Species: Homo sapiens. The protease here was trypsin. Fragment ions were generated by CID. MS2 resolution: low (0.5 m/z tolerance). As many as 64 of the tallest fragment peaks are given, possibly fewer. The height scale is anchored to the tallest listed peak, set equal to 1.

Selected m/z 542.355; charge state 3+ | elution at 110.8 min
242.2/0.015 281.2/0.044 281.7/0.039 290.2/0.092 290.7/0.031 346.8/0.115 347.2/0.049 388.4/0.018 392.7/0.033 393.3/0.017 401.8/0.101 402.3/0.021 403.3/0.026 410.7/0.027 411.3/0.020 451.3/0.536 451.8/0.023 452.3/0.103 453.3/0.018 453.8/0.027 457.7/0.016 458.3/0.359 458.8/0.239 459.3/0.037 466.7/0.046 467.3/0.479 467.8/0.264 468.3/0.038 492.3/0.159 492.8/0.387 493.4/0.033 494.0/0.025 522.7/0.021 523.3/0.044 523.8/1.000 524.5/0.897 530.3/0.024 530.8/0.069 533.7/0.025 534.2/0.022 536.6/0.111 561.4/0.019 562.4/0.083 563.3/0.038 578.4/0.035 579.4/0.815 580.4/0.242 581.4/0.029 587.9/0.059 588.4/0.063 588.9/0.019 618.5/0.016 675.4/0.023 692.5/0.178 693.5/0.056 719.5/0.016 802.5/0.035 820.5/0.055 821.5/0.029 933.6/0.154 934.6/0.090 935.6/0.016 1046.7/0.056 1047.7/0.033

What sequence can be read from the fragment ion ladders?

Since the precursor at m/z 542.355 has charge 3+, its neutral mass is 1624.043 Da.

The y ladder begins at 19.018 (water plus a proton) and is read from the C-terminus:
y1 451.3: +432.3 = K(+304.21)
y2 579.4: +128.1 = Q
y3 692.5: +113.1 = L/I
The last y ion falls 932.6 short of MH+, which corresponds to an open gap

b ions, from the N-terminus, starting at a proton (1.007):
b? 618.5: +617.5 = an open gap
b? 719.5: +101.0 = T
b? 820.5: +101.0 = T
b? 933.6: +113.1 = L/I
b? 1046.7: +113.1 = L/I
(MH+ - H2O) less the final b ion: 560.3 = a gap that may be K(+304.21) + Q (this step gives no order)

From these steps alone: {617.5}TTLLQK(tmtpro). Each L may be isoleucine.

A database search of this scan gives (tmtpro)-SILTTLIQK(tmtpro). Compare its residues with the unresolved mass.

617.5: (tmtpro)-SIL, 617.407 by calculation
Peptide mass: 1624.042 Da (calculated).

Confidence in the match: high, 99%
Fragment ions: 523.8 b7²⁺, 579.4 y2, 451.3 y1, 467.3 b6²⁺, 458.3 b6-H2O²⁺, 580.4 y2 13C, 692.5 y3, 933.6 b6, 346.8 y3²⁺, 536.6 p-H2O³⁺, 401.8 b5-H2O²⁺, 290.2 y2²⁺, 934.6 b6 13C, 562.4 y2-NH3, 587.9 b8²⁺, 693.5 y3 13C, 1046.7 b7, 820.5 b5, 563.3 y2-NH3 13C, 1047.7 b7 13C, 821.5 b5 13C, 453.8 y5²⁺, 403.3 y4²⁺, 618.5 b3, 719.5 b4